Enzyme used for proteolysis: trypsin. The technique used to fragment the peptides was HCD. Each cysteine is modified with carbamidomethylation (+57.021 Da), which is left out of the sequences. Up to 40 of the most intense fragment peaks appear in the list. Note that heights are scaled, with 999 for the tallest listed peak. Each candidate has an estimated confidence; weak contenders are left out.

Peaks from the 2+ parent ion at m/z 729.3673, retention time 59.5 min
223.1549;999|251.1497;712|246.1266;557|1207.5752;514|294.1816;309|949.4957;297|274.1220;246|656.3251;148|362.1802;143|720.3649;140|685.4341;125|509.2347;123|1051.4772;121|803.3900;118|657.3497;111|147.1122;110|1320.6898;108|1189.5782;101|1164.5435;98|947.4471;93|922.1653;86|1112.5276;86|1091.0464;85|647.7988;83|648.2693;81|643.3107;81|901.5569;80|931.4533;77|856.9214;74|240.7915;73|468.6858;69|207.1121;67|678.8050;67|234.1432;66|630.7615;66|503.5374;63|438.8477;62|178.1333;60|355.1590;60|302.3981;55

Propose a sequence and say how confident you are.
1) HIEEPDKSDIFK	99%

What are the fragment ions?
147.1122  y1
223.1549  a2
251.1497  b2
294.1816  y2
362.1802  b3-H2O
509.2347  b4
647.7988  b11-NH3²⁺
656.3251  b11²⁺
720.3649  precursor-H2O²⁺
949.4957  y8
1051.4772  b9
1164.5435  b10
1189.5782  y10-H2O
1207.5752  y10
1320.6898  y11

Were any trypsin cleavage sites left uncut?
1 (after K7).